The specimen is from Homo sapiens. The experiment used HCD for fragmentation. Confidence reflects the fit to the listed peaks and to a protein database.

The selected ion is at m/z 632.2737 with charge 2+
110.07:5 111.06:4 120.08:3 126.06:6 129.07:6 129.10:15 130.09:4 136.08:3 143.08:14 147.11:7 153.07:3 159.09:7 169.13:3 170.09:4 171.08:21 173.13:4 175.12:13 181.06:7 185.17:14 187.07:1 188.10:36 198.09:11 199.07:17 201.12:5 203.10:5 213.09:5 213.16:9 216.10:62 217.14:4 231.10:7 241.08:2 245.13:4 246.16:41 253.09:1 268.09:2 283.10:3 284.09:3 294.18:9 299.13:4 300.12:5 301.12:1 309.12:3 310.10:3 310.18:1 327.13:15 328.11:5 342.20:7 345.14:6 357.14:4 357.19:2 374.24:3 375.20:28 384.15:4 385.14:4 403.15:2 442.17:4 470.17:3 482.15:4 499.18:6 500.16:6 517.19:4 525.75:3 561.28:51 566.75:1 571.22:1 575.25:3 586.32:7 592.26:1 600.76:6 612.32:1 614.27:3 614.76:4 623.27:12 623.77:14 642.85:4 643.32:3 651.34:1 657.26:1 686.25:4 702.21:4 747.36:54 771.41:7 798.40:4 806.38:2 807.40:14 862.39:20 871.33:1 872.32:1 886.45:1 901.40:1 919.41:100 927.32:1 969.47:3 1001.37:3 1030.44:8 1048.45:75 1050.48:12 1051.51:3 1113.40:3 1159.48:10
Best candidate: NTEGDWWEAR (prob. 0.99)
Modifications: none; Elemental formula: C55H74N16O19; Calculated monoisotopic mass: 1262.5316 Da; Precursor mass error: +1.0 ppm; Stretches of unproven order: none
Identified fragments:
y1: 175.12
y2: 246.16
y3: 375.20
y4: 561.28
y5: 747.36
y6: 862.39
y7: 919.41
y8: 1048.45
y9++: 575.25
b2: 216.10
b3: 345.14
b5: 517.19
y3-H2O: 357.19
y7-H2O: 901.40
y8-H2O: 1030.44
b2-H2O: 198.09
b2-NH3: 199.07
b3-H2O: 327.13
b3-NH3: 328.11
b4-H2O: 384.15
b4-NH3: 385.14
b5-H2O: 499.18
b5-NH3: 500.16
b6-NH3: 686.25
b7-H2O: 871.33
b7-NH3: 872.32
b8-NH3: 1001.37
a2: 188.10
prec-H2O++: 623.27
prec-NH3++: 623.77
int. EG: 187.07
int. TE-CO: 203.10
int. TE-H2O: 213.09
int. TE: 231.10
int. TEGD: 403.15
W immonium: 159.09